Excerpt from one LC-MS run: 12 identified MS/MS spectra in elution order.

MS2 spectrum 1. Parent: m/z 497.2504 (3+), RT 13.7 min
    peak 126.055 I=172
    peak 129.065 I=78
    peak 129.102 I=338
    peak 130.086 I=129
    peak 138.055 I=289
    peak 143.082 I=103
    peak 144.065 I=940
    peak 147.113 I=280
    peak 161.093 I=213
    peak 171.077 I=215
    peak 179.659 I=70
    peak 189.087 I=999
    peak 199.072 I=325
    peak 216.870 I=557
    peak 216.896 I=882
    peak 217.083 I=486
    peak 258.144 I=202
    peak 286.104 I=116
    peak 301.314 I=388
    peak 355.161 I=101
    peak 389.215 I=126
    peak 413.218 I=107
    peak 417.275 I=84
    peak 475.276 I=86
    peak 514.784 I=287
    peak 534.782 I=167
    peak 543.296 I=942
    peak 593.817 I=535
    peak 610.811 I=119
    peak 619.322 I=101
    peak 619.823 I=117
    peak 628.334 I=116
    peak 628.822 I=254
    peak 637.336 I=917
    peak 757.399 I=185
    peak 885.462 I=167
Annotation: 147.113 = y1 +K, 389.215 = y3 +NQ, 514.784 = y10 2+, 543.296 = y11 2+ +G, 593.817 = y12 2+ +T, 637.336 = y13 2+ +S, 217.083 = b2 +DT, 129.102 = y1-H2O, 130.086 = y1-NH3, 258.144 = y2-NH3, 534.782 = y11-NH3 2+, 628.334 = y13-H2O 2+, 628.822 = y13-NH3 2+, 199.072 = b2-H2O, 286.104 = b3-H2O, 189.087 = a2, 129.065 = internal GA
Rank 1: DTSTGGGRGALQNQK
Confidence in the match: 0.90
Error: +0.9 ppm; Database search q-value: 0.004; Organism: Mus musculus

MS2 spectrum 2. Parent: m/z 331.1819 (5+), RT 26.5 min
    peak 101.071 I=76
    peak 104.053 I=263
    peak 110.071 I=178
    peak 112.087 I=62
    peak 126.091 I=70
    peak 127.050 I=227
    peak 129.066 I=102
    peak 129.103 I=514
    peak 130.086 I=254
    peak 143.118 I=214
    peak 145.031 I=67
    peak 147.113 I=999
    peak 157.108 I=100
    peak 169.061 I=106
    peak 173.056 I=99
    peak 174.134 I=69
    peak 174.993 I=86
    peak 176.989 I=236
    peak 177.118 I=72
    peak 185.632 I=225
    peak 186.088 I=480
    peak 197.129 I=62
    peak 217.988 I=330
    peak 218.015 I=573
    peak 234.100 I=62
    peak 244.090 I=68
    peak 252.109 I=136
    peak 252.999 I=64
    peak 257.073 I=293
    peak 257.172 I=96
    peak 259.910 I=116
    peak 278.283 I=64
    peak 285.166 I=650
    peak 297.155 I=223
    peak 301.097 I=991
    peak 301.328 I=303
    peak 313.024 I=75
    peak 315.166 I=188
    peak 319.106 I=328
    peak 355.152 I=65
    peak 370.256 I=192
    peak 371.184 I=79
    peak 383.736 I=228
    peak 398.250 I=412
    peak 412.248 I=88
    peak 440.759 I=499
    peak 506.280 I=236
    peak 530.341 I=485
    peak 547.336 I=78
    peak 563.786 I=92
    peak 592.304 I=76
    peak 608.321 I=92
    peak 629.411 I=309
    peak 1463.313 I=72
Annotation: 147.113 = y1 +K, 530.341 = y5, 629.411 = y6 +V, 383.736 = y7 2+ +H, 412.248 = y8 2+ +G, 440.759 = y9 2+ +G, 506.280 = y10 2+ +M, 592.304 = y12 2+ +GD, 285.166 = b2 +RQ, 398.250 = b3 +I, 129.103 = y1-H2O, 130.086 = y1-NH3, 257.172 = a2, 370.256 = a3, 129.066 = internal AG, 173.056 = internal GD, 244.090 = internal AGD, 252.109 = internal GGH, 101.071 = imm. Q, 104.053 = imm. M, 110.071 = imm. H, 112.087 = imm. R-NH3
Rank 1: RQIAGDMGGHVGIRGK
Confidence in the match: 0.99
Error: -0.3 ppm; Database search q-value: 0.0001; Organism: Mus musculus

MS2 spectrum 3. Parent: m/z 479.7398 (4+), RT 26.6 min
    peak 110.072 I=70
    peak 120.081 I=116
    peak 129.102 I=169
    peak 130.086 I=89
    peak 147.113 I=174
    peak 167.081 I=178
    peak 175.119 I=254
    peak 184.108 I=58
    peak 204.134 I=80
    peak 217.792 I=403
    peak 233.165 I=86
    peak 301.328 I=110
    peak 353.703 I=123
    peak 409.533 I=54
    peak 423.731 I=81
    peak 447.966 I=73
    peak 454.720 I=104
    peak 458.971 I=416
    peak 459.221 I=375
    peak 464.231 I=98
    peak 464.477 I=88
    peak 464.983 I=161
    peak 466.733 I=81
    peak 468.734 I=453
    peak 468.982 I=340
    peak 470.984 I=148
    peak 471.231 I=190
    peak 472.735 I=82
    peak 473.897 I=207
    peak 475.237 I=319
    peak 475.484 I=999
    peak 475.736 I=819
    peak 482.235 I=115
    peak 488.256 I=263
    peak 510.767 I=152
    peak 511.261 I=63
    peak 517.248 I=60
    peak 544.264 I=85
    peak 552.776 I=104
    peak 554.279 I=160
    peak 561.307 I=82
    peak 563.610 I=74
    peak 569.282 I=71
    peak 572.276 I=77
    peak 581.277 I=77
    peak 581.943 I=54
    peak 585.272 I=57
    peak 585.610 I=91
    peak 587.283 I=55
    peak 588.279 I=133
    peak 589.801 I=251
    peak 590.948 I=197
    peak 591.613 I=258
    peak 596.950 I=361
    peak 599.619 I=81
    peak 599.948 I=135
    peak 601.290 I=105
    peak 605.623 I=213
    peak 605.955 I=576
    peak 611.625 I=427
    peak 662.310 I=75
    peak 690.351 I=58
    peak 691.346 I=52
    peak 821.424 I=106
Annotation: 147.113 = y1 +K, 353.703 = y6 2+, 821.424 = y7 +D, 510.767 = y9 2+ +AQ, 554.279 = y10 2+ +S, 589.801 = y11 2+ +A, 129.102 = y1-H2O, 130.086 = y1-NH3, 466.733 = y8-NH3 2+, 581.277 = y11-NH3 2+, 475.484 = p-NH3 4+, 471.231 = internal QDAR, 120.081 = imm. F, 475.736 = p-NH3 4+ M+1
Rank 1: ELYGKM[+15.9949]ASAQDARFGQK
Confidence in the match: 0.90
Error: +2.2 ppm; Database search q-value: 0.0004; Organism: Mus musculus

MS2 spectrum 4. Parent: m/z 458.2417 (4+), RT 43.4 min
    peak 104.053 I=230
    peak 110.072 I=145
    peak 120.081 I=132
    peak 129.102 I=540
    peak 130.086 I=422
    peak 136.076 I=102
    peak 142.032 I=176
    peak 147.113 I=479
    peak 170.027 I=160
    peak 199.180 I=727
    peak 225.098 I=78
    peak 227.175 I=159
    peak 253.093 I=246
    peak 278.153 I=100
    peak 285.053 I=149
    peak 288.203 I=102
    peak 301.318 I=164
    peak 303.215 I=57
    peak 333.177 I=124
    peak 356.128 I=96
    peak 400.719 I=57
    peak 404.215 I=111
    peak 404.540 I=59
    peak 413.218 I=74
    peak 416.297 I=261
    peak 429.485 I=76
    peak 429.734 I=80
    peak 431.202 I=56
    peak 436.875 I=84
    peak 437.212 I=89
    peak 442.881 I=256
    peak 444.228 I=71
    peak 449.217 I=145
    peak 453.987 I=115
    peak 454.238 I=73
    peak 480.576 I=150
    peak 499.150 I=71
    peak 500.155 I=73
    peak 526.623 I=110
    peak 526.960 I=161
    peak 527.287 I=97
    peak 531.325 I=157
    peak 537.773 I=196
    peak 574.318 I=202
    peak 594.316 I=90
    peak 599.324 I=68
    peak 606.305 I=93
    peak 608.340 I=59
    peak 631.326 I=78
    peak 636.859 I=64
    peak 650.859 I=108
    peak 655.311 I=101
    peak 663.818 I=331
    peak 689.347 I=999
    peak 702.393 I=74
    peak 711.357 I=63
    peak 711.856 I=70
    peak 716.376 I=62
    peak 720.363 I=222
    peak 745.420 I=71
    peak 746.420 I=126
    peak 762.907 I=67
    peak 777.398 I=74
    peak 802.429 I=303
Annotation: 147.113 = y1 +K, 278.153 = y2 +M, 526.623 = y13 3+, 429.485 = y14 4+ +H, 253.093 = b2 +DH, 606.305 = b10 2+, 404.540 = b10 3+, 663.818 = b11 2+ +D, 442.881 = b11 3+, 720.363 = b12 2+ +L, 480.576 = b12 3+, 129.102 = y1-H2O, 130.086 = y1-NH3, 655.311 = b11-NH3 2+, 711.357 = b12-H2O 2+, 225.098 = a2, 453.987 = p-NH3 4+, 104.053 = imm. M, 110.072 = imm. H, 120.081 = imm. F, 429.734 = y14 4+ M+1, 454.238 = p-NH3 4+ M+1, 526.960 = y13 3+ M+1, 711.856 = b12-H2O 2+ M+1
Rank 1: DHSVFQRRGQDLIMK
Confidence in the match: 0.90
Error: +0.6 ppm; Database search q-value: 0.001; Organism: Mus musculus

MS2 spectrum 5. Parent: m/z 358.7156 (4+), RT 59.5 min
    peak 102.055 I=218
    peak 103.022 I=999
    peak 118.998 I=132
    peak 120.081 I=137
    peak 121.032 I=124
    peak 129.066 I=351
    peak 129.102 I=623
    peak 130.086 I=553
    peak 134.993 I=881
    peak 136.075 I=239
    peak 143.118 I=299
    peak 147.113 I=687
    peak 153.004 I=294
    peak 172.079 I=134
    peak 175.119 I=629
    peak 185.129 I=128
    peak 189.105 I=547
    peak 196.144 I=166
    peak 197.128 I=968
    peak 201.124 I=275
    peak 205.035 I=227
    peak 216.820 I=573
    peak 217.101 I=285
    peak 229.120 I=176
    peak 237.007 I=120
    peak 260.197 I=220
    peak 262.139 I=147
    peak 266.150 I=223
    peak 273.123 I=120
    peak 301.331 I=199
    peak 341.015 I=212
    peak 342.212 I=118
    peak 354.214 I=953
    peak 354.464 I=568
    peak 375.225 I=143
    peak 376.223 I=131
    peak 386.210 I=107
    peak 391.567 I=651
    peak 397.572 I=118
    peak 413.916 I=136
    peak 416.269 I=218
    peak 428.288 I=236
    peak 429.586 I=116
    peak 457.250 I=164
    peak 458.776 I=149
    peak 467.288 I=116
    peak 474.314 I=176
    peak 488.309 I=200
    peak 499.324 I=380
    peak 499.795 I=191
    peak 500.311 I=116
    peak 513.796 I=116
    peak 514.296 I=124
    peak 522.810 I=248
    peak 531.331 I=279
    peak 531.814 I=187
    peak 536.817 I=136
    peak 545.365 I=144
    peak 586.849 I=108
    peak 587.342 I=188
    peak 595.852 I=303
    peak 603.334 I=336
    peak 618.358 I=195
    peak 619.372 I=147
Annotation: 147.113 = y1 +K, 260.197 = y2 +I, 474.314 = y7 2+, 531.331 = y8 2+ +N, 595.852 = y9 2+ +E, 397.572 = y9 3+, 129.102 = y1-H2O, 130.086 = y1-NH3, 416.269 = y6-NH3 2+, 522.810 = y8-NH3 2+, 586.849 = y9-H2O 2+, 587.342 = y9-NH3 2+, 354.214 = p-H2O 4+, 354.464 = p-NH3 4+, 102.055 = imm. E, 136.075 = imm. Y
Rank 1: QIENVLRRYIK
Confidence in the match: 0.99
Error: -1.7 ppm; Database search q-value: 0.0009; Organism: Mus musculus

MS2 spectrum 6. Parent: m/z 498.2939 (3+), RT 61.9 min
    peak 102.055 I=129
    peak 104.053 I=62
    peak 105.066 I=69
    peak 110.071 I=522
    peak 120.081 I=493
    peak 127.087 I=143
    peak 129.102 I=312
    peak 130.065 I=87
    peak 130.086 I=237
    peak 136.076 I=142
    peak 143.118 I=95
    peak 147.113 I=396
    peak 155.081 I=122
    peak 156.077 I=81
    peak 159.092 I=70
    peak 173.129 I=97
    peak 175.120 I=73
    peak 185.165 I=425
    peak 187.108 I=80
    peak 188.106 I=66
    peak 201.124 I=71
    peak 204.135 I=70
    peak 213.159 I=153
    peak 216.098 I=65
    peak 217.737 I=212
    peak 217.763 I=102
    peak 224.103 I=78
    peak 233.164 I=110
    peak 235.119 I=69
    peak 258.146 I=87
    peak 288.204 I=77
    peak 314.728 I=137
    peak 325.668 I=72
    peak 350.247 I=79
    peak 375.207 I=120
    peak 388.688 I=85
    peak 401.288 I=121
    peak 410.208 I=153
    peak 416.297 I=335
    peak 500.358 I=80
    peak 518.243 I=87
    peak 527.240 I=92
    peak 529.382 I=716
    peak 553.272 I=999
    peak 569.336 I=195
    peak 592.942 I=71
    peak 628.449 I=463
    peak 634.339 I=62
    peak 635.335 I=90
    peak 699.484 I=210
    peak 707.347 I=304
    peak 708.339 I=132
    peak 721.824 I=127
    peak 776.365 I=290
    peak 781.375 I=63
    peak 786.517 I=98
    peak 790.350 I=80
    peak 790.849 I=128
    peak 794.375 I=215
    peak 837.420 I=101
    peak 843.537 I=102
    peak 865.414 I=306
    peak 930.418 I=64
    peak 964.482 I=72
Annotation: 147.113 = y1 +K, 416.297 = y3 +LR, 529.382 = y4 +L, 628.449 = y5 +V, 314.728 = y5 2+, 699.484 = y6 +A, 350.247 = y6 2+, 786.517 = y7 +S, 843.537 = y8 +G, 553.272 = b5, 325.668 = b6 2+ +P, 707.347 = b7 +G, 794.375 = b8 +S, 865.414 = b9 +A, 964.482 = b10 +V, 129.102 = y1-H2O, 130.086 = y1-NH3, 776.365 = b8-H2O, 388.688 = b8-H2O 2+, 837.420 = a9, 127.087 = internal PG-CO, 155.081 = internal PG, 185.165 = internal VL-CO, 213.159 = internal VL, 216.098 = internal GSA, 258.146 = internal SAV
Rank 1: [-17.0265]-QGRLDPGSAVLLRK
Confidence in the match: 0.90
Error: +5.2 ppm; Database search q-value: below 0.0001

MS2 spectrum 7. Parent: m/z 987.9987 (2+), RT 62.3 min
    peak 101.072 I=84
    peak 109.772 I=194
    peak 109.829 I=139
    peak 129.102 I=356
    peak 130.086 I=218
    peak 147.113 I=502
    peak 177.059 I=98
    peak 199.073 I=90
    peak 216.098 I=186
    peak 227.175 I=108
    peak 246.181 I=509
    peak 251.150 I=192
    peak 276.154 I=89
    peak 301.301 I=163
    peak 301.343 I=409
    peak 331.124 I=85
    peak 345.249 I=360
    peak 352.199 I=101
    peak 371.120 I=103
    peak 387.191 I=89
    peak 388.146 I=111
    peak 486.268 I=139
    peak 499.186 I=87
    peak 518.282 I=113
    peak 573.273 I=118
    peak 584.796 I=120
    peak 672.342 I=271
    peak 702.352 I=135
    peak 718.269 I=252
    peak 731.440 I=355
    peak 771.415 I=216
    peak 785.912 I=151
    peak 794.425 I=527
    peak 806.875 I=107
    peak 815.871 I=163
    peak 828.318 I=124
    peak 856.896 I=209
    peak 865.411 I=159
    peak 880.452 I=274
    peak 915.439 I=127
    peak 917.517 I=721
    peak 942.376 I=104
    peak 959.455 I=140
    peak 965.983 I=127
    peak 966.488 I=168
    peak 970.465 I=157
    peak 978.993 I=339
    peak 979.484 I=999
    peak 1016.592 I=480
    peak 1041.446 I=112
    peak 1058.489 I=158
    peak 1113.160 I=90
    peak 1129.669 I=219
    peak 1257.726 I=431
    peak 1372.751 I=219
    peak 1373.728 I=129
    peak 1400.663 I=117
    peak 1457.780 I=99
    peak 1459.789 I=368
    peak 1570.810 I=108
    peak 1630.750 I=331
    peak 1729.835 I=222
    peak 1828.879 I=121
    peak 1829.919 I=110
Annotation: 147.113 = y1 +K, 246.181 = y2 +V, 345.249 = y3 +V, 731.440 = y6 +RTE, 917.517 = y7 +W, 1016.592 = y8 +V, 1129.669 = y9 +L, 1257.726 = y10 +Q, 1372.751 = y11 +D, 1459.789 = y12 +S, 794.425 = y13 2+ +Q, 880.452 = y15 2+ +GD, 216.098 = b2 +TN, 388.146 = b4 +GD, 718.269 = b7 +QSD, 1058.489 = b10 +QLV, 1400.663 = b12 +WR, 1630.750 = b14 +TE, 815.871 = b14 2+, 1729.835 = b15 +V, 865.411 = b15 2+, 1828.879 = b16 +V, 129.102 = y1-H2O, 130.086 = y1-NH3, 1570.810 = y13-NH3, 785.912 = y13-NH3 2+, 199.073 = b2-NH3, 371.120 = b4-NH3, 499.186 = b5-NH3, 828.318 = b8-H2O, 942.376 = b9-NH3, 1041.446 = b10-NH3, 806.875 = b14-H2O 2+, 856.896 = b15-NH3 2+, 978.993 = p-H2O 2+, 979.484 = p-NH3 2+, 331.124 = internal DQS, 486.268 = internal RTEV, 573.273 = internal WRTE, 101.072 = imm. Q
Rank 1: TNGDQSDQLVWRTEVVK
Confidence in the match: 0.99
Error: +1.1 ppm; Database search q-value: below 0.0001; Organism: Mus musculus

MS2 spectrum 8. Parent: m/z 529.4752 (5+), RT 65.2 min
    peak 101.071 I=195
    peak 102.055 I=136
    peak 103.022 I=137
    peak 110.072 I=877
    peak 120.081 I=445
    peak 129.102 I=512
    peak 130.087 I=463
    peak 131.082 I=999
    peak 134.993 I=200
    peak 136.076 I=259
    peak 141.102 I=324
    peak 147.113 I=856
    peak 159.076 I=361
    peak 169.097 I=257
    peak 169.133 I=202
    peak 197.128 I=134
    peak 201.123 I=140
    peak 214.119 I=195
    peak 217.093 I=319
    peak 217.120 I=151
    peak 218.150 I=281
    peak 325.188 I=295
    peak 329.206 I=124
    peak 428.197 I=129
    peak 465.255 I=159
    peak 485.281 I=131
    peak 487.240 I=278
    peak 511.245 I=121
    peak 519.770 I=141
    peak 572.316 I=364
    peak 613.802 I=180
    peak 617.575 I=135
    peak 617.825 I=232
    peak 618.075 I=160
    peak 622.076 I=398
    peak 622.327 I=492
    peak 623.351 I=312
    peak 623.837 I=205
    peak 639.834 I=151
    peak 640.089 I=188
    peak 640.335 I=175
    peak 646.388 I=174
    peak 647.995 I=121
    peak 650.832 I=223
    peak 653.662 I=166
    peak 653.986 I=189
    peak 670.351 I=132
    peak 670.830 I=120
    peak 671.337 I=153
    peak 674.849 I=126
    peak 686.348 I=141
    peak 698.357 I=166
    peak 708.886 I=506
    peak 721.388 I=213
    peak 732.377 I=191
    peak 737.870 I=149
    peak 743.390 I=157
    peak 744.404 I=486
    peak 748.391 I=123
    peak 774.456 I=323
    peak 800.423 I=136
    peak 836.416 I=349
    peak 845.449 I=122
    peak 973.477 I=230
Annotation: 147.113 = y1 +K, 218.150 = y2 +A, 721.388 = y7, 836.416 = y8 +D, 973.477 = y9 +H, 487.240 = y9 2+, 674.849 = y12 2+ +YIV, 653.662 = y18 3+, 159.076 = b2 +SA, 572.316 = b6, 129.102 = y1-H2O, 130.087 = y1-NH3, 201.123 = y2-NH3, 131.082 = a2, 102.055 = imm. E, 110.072 = imm. H, 120.081 = imm. F, 136.076 = imm. Y
Rank 1: SAVRTGISEGHTVYIVHDGFEGLAK
Confidence in the match: 0.90
Error: -2.1 ppm; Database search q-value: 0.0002; Organism: Mus musculus

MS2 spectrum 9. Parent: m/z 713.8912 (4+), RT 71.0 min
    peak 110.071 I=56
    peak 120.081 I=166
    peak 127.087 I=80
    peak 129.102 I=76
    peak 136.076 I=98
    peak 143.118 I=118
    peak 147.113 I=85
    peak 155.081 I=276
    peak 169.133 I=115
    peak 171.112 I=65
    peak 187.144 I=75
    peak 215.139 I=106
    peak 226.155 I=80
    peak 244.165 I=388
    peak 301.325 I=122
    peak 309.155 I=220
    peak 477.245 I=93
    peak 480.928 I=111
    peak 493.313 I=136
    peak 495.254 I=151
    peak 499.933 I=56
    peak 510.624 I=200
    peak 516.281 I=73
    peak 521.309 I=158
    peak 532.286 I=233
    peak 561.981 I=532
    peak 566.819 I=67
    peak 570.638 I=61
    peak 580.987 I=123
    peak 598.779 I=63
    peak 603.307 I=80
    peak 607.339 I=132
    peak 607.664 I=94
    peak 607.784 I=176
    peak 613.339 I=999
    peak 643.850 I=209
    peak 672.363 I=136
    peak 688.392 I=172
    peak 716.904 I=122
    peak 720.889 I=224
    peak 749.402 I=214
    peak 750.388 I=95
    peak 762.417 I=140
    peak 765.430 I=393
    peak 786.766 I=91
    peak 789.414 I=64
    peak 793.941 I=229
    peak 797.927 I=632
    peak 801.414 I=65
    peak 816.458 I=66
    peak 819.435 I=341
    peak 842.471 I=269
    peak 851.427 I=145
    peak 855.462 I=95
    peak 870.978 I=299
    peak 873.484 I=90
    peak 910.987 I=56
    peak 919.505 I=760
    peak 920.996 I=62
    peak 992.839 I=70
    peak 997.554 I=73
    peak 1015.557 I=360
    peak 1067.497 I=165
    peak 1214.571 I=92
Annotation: 147.113 = y1 +K, 244.165 = y2 +P, 688.392 = y13 2+, 716.904 = y14 2+ +G, 765.430 = y15 2+ +P, 510.624 = y15 3+, 793.941 = y16 2+ +G, 842.471 = y17 2+ +P, 561.981 = y17 3+, 870.978 = y18 2+ +G, 580.987 = y18 3+, 919.505 = y19 2+ +P, 613.339 = y19 3+, 786.766 = y25 3+, 495.254 = b6, 762.417 = b9 +PGL, 819.435 = b10 +G, 1015.557 = b12 +PV, 129.102 = y1-H2O, 226.155 = y2-H2O, 910.987 = y19-NH3 2+, 477.245 = b6-H2O, 997.554 = b12-H2O, 127.087 = internal GP-CO, 143.118 = internal GL-CO, 155.081 = internal GP, 171.112 = internal GL, 309.155 = internal PGPG, 521.309 = internal PGLGPV
Rank 1: AAGPPTPGLGPVPGPGPGPGPGSVPRRLDPK
Confidence in the match: 0.90
Error: -3.5 ppm; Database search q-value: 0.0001; Organism: Mus musculus

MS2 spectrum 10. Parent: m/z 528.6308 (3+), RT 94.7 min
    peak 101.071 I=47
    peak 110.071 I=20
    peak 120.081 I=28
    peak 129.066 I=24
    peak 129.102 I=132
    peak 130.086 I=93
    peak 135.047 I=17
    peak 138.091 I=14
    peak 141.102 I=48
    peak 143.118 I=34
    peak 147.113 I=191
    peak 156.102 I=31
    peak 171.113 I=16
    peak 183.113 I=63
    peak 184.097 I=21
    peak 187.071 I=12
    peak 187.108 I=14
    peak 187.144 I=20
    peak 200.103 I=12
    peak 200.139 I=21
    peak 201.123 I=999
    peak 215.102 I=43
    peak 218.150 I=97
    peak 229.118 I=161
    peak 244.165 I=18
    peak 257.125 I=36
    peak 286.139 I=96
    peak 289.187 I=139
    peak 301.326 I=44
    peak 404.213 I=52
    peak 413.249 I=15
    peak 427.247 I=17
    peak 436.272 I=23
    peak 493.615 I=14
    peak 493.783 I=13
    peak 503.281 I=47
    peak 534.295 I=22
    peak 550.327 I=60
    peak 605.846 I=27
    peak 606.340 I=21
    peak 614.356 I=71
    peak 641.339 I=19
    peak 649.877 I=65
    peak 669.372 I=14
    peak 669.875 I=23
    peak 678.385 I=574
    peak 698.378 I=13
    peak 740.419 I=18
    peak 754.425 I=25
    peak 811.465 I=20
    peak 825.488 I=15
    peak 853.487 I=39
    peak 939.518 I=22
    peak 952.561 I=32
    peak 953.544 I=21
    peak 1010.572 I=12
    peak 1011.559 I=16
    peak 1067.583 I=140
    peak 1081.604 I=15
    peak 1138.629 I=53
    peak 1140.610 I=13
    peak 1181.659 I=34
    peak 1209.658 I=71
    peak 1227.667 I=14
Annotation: 147.113 = y1 +K, 218.150 = y2 +A, 289.187 = y3 +A, 404.213 = y4 +D, 503.281 = y5 +V, 436.272 = y8 2+ +RLV, 493.783 = y9 2+ +D, 550.327 = y10 2+ +L, 614.356 = y11 2+ +Q, 649.877 = y12 2+ +A, 678.385 = y13 2+ +G, 229.118 = b2 +DL, 286.139 = b3 +G, 1081.604 = b10, 129.102 = y1-H2O, 130.086 = y1-NH3, 200.139 = y2-H2O, 605.846 = y11-NH3 2+, 669.875 = y13-NH3 2+, 201.123 = a2, 129.066 = internal GA, 143.118 = internal LG-CO, 171.113 = internal LG, 187.071 = internal DA, 187.108 = internal VD-CO, 200.103 = internal AQ, 215.102 = internal VD, 257.125 = internal GAQ, 101.071 = imm. Q
Rank 1: DLGAQLDRLVVDAAK
Confidence in the match: 0.99
Error: +1.7 ppm; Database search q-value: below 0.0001; Organism: Mus musculus

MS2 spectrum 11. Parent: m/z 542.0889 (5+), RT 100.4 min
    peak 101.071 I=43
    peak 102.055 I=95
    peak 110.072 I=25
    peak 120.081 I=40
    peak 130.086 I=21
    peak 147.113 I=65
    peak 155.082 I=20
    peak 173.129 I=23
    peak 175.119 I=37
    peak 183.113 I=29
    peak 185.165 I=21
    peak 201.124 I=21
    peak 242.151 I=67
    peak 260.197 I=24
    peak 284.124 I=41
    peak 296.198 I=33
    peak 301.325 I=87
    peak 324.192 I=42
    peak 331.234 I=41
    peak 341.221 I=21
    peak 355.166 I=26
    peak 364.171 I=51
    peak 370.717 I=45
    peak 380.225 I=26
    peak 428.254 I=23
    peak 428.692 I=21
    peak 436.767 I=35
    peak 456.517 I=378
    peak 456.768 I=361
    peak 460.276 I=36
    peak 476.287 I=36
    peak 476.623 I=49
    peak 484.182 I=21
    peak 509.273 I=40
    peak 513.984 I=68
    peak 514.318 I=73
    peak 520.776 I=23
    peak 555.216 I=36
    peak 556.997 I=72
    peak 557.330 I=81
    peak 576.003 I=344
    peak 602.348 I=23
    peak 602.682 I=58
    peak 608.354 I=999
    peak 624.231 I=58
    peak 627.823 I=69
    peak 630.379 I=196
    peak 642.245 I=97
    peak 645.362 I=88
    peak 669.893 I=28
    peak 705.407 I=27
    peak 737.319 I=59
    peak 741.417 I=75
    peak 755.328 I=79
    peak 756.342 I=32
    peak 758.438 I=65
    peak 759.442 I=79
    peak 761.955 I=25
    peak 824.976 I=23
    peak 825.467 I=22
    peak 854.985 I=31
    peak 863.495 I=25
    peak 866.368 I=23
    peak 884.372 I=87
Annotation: 175.119 = y1 +R, 476.287 = y12 3+, 513.984 = y13 3+ +L, 556.997 = y14 3+ +E, 863.495 = y15 2+ +G, 576.003 = y15 3+, 608.354 = y16 3+ +P, 484.182 = b5, 555.216 = b6 +A, 642.245 = b7 +S, 755.328 = b8 +L, 884.372 = b9 +E, 669.893 = y11-NH3 2+, 705.407 = y12-NH3 2+, 761.955 = y13-NH3 2+, 854.985 = y15-NH3 2+, 624.231 = b7-H2O, 737.319 = b8-H2O, 866.368 = b9-H2O, 155.082 = internal PG, 173.129 = internal SL-CO, 183.113 = internal SL-H2O, 201.124 = internal SL, 284.124 = internal EPG, 102.055 = imm. E, 110.072 = imm. H, 476.623 = y12 3+ M+1, 514.318 = y13 3+ M+1, 557.330 = y14 3+ M+1
Rank 1: GSDHSASLEPGELAELVRSVRLVER
Confidence in the match: 0.90
Error: -0.6 ppm; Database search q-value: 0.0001; Organism: Mus musculus

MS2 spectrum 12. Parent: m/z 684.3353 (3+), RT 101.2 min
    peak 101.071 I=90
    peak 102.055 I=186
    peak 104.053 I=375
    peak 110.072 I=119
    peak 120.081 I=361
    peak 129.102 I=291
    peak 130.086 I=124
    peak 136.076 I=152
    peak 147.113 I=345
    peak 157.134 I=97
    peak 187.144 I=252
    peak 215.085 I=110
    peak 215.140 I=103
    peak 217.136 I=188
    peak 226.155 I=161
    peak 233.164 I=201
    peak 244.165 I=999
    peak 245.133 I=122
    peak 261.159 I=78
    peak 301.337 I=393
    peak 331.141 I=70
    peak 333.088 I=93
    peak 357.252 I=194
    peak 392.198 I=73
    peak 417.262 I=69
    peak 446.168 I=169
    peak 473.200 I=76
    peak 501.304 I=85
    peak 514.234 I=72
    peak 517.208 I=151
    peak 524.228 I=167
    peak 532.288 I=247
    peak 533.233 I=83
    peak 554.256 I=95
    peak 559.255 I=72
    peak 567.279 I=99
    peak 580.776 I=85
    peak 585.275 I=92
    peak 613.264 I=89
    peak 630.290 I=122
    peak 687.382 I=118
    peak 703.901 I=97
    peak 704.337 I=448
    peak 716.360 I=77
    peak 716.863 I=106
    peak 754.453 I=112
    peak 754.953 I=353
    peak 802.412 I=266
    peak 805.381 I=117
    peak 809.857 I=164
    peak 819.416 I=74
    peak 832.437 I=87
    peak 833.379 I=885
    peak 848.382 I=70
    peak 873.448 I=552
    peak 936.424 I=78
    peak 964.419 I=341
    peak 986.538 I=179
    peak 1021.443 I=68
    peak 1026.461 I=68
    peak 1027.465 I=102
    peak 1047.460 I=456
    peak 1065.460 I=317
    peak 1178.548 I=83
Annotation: 147.113 = y1 +K, 244.165 = y2 +P, 357.252 = y3 +L, 687.382 = y6 +CNL, 802.412 = y7 +D, 873.448 = y8 +A, 986.538 = y9 +L, 417.262 = b3 +RFL, 532.288 = b4 +D, 704.337 = b6 +GD, 833.379 = b7 +E, 964.419 = b8 +M, 1065.460 = b9 +T, 533.233 = b9 2+, 1178.548 = b10 +L, 129.102 = y1-H2O, 130.086 = y1-NH3, 226.155 = y2-H2O, 1047.460 = b9-H2O, 524.228 = b9-H2O 2+, 580.776 = b10-H2O 2+, 805.381 = a7, 936.424 = a8, 187.144 = internal TL-CO, 215.140 = internal TL, 233.164 = internal FL-CO, 261.159 = internal FL, 331.141 = internal CNL, 333.088 = internal DCN, 446.168 = internal DCNL, 102.055 = imm. E, 104.053 = imm. M, 120.081 = imm. F
Rank 1: RFLDGDEMTLADCNLLPK
Confidence in the match: 0.99
Error: -1.1 ppm; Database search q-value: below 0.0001; Organism: Mus musculus

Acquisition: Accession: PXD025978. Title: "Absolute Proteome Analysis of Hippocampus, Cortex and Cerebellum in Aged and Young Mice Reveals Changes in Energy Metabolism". The specimen is from Mus musculus. Proteins were subjected to digestion with trypsin. Instrument: Q Exactive HF (fragmentation by HCD).